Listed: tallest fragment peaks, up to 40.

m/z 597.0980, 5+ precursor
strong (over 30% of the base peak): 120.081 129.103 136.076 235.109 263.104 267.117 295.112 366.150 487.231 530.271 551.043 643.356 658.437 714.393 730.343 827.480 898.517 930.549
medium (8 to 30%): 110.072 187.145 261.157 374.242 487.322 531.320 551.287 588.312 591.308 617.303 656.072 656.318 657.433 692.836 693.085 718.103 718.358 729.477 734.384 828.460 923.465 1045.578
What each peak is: y4+ (531.32); y7+ (923.47); y9++ (617.30); y11++ (730.34); y11+++ (487.23); b13++ (718.36); a2+ (187.15); immonium H (110.07); immonium F (120.08); immonium Y (136.08)
Best candidate: LTFHESLEKVGGHSPEFYNDYEKVR
Reliability: low
Could also be: none

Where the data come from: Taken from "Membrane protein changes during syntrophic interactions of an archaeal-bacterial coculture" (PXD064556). Organisms in this study: Nitratidesulfovibrio vulgaris str. Hildenborough and Methanococcus maripaludis S2. Conditions of this sample: material: whole cells; medium: CCMA medium, anaerobic, 37 °C; time: stationary phase. Proteins were subjected to digestion with trypsin. Instrument used: Orbitrap Exploris 480. Fragmentation used: HCD.